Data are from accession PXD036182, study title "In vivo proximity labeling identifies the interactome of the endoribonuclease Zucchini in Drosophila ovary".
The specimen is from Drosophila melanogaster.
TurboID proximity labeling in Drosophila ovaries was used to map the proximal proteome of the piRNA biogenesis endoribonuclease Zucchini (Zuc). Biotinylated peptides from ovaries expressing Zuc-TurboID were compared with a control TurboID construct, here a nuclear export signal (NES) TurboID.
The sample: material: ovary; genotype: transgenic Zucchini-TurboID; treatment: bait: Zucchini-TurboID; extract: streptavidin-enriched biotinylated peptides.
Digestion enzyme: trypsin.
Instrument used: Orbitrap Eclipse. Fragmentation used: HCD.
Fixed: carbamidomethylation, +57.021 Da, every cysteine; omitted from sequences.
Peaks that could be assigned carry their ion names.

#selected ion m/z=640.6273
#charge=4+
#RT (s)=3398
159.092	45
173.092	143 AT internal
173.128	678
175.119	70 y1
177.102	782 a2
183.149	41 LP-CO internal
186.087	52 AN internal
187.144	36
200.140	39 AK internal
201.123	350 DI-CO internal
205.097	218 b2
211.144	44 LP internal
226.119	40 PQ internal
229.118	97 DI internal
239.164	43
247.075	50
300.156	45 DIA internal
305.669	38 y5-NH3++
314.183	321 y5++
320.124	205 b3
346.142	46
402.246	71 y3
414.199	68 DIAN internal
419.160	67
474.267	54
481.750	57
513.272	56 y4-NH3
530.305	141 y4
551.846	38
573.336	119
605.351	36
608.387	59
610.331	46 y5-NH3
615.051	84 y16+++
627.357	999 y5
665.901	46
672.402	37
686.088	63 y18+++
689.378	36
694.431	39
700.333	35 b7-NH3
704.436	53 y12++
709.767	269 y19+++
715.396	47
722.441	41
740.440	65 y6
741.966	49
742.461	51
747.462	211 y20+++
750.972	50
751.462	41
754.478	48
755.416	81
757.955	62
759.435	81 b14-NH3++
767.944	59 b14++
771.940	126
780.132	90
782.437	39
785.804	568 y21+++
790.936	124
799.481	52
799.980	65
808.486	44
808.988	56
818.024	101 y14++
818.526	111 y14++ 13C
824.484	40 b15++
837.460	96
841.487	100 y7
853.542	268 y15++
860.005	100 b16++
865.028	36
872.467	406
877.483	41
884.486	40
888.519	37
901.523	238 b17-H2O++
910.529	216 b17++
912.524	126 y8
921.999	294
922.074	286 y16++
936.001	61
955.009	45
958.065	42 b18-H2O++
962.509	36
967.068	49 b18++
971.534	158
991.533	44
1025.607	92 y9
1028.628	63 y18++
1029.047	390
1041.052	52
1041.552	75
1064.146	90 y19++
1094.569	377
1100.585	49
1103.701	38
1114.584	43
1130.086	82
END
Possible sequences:
  GFDIANVHAKVRILIATLPQNLR, probability 99%
Elemental formula: C116H195N35O30
Mass error: -0.3 ppm
Share of listed intensity explained: 60%
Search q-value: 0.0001
Protein's organism: Drosophila melanogaster
Precursor neutral mass: 2558.480 Da